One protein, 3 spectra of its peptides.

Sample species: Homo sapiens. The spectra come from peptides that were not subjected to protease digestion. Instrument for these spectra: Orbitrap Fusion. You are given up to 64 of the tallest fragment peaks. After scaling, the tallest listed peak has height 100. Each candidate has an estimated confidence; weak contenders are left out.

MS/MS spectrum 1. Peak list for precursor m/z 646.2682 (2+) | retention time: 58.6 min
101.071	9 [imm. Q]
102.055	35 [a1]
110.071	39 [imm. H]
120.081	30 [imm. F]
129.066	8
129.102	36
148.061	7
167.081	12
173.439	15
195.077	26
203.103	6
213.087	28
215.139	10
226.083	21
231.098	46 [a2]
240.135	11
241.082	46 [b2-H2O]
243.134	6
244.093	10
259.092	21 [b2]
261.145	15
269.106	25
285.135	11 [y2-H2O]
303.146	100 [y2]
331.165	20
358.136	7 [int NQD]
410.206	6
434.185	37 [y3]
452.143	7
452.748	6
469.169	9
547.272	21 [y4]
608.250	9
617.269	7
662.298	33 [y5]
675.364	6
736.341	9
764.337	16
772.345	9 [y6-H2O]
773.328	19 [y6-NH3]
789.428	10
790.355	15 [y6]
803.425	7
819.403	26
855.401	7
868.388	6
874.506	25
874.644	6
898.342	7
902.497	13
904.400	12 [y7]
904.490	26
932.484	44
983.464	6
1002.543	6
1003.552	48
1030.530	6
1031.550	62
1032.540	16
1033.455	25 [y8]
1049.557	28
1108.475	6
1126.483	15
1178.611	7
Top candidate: EEENQDLMHF
Certainty: firm

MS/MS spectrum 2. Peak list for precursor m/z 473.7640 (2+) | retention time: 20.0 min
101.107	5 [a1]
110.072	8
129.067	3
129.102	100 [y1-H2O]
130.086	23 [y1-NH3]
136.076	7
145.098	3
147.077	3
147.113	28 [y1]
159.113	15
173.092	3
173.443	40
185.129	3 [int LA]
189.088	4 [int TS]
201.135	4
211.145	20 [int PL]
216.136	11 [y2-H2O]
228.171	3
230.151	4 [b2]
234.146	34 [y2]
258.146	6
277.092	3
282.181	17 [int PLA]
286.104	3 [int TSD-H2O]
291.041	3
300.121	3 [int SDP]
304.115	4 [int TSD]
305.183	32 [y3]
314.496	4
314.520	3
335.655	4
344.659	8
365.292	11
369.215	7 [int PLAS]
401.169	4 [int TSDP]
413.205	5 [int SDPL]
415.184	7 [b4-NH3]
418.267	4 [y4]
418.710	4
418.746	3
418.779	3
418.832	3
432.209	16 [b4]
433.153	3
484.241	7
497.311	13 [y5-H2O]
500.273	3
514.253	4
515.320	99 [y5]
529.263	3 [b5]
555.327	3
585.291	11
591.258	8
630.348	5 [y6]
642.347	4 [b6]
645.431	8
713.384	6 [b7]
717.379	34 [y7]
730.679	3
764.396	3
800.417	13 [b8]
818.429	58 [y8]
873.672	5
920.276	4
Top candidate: KTSDPLASK
Certainty: firm

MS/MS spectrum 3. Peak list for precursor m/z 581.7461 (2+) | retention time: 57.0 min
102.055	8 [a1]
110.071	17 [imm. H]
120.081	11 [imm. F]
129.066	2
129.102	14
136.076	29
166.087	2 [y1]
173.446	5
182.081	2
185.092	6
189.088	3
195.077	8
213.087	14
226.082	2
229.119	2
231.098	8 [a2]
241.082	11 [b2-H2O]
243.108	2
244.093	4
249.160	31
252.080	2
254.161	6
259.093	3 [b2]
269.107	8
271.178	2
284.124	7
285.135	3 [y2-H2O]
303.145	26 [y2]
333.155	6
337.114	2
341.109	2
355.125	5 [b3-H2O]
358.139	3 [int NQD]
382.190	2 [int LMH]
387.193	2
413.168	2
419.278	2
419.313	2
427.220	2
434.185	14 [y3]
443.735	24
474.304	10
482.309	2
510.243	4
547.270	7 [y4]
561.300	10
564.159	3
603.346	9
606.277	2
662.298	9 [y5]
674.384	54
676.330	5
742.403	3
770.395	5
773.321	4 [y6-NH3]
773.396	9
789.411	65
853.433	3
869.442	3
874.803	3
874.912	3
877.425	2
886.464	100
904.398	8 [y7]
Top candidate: EENQDLMHF
Certainty: firm
Probably mixed in: YIPDAESVRL (2+, m/z 581.81): 474.304 = y4, 603.346 = y5, 674.384 = y6, 789.411 = y7, 886.464 = y8

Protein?
Glutamine and serine-rich protein 1 (QSER1, Q2KHR3).